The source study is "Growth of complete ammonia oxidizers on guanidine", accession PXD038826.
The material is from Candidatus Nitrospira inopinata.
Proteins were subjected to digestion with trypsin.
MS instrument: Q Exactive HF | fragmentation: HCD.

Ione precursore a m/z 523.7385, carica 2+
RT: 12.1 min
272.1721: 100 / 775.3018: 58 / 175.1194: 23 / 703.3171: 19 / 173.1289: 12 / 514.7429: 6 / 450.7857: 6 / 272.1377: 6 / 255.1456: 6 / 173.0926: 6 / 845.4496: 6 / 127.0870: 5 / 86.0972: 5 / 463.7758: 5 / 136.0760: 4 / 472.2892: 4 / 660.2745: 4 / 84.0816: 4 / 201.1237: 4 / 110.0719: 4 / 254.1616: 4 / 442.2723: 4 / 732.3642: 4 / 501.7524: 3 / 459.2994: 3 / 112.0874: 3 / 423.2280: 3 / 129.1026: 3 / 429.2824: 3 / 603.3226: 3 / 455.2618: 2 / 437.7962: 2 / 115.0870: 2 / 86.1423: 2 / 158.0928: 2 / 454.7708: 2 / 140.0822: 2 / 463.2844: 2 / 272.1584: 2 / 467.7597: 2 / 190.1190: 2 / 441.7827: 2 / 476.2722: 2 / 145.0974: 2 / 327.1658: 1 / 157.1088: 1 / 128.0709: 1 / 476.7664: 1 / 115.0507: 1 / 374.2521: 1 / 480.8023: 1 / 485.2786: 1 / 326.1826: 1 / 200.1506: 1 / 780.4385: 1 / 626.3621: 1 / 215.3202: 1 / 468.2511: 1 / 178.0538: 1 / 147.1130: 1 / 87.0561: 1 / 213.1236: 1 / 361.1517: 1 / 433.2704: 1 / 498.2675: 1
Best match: [Gln->pyro-Glu]-QNYDRDPR
Certainty: 95%
Calculated monoisotopic mass: 1045.4577 Da
Error: +4.5 ppm
Matched intensity: 58%
Cleavages seen: 3 of 7
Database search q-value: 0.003
Organism: Candidatus Nitrospira
Stretches of unproven order: Q1-R5
Peak assignments: 175.1194 y1; 272.1721 y2; 660.2745 b5; 775.3018 b6; 157.1088 y1-H2O; 158.0928 y1-NH3; 254.1616 y2-H2O; 255.1456 y2-NH3; 361.1517 a3; 272.1377 internal DR; 87.0561 imm(N); 112.0874 imm(R-NH3); 136.0760 imm(Y)